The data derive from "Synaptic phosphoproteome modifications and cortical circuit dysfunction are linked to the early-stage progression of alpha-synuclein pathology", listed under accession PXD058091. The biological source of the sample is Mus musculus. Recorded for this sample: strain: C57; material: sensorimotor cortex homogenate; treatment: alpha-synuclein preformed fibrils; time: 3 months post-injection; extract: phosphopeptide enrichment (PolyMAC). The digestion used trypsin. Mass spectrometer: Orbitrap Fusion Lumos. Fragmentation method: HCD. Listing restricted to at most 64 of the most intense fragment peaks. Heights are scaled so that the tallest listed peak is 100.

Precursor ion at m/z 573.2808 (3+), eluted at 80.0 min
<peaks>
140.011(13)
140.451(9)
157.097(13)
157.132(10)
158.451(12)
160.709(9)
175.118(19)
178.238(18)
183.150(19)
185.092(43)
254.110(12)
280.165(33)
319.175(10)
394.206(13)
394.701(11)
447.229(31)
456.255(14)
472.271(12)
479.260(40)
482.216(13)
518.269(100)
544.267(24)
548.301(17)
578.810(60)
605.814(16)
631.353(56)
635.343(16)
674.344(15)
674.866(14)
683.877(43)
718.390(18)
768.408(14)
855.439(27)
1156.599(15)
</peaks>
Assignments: 175.118 = y1, 447.229 = y5, 518.269 = y6, 631.353 = y7, 768.408 = y8, 855.439 = y9, 1156.599 = y12, 578.810 = y12(2+), 635.343 = y13(2+), 683.877 = y14(2+), 456.255 = y14(3+), 544.267 = y16(3+), 185.092 = b2, 674.866 = y14-18(2+), 718.390 = y15-98(2+), 254.110 = b3-98, 157.097 = a2
Rank 1: SPS[Phospho]PISTLSHLAGSAGR
Assignment confidence: 0.95
Formula: C69H117N22O27P
Theoretical neutral mass: 1716.8196 Da
Matched intensity: 66%
Neutral mass: 1716.821 Da